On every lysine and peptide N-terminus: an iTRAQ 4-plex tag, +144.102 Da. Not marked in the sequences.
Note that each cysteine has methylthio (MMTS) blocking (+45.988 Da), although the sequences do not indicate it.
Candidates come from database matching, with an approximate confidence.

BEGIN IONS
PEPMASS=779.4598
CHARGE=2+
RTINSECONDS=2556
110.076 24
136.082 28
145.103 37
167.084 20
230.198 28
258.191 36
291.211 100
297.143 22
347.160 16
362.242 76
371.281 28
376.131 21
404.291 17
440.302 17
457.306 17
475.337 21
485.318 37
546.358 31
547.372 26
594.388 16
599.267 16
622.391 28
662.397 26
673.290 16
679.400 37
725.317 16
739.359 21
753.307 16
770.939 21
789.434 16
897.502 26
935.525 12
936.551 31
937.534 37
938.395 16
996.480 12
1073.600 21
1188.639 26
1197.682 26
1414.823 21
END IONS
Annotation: y1+ +K 291.211, y3+ +IA 475.337, y9+ 1073.600, b1+ +L 258.191, b2+ +L 371.281, b3+ +N 485.318, b4+ +H 622.391, b5+ +G 679.400, b7+ +FA 897.502, a1+ 230.198, prec-NH3++ 770.939
Best match: LLNHGFADAIAK [0.99]
Modified residues: only the fixed ones
Formula: C66[13C]6H116N18[15N]2O18
Matched intensity: 36%
Bonds covered: 8 of 11
Measured neutral mass: 1556.905 Da
Order not fixed by the main ion series: F6-A7, D8-A9, I10-A11

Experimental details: Biological source: Arabidopsis thaliana. Conditions of this sample: material: root; fraction: SCX fraction 48. Digest: trypsin. The experiment used TripleTOF 5600 as its mass spectrometer.